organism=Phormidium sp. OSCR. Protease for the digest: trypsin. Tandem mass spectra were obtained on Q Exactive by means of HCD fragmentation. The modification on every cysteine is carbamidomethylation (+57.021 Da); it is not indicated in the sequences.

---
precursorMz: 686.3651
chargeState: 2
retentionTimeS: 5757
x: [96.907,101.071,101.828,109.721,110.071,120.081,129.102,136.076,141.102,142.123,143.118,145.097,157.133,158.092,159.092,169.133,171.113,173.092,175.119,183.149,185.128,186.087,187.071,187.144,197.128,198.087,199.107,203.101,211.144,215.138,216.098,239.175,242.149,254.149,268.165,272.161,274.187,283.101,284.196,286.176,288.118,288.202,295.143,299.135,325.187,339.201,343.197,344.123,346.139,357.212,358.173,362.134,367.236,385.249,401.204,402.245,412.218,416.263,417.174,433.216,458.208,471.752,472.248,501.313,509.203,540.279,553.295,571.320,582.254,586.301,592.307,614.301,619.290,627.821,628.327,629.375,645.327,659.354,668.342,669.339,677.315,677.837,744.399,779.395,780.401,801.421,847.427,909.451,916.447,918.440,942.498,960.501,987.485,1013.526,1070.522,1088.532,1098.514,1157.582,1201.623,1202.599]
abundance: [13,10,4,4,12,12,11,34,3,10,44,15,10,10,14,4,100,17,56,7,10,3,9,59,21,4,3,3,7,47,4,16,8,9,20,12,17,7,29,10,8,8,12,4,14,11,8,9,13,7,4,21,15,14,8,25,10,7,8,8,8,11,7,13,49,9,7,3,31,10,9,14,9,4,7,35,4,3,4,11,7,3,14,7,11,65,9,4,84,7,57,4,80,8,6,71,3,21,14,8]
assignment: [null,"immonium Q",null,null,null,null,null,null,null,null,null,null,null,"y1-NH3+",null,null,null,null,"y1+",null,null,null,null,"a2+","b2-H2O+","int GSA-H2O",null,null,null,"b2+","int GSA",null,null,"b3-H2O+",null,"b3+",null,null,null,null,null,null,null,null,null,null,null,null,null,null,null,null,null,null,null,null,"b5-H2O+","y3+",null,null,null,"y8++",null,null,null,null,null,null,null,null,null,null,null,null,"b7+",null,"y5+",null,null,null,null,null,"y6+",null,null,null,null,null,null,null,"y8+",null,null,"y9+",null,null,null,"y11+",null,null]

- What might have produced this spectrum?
  - TLGSAPTVNDLQR [99%]

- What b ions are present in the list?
  b2, b3 and b7.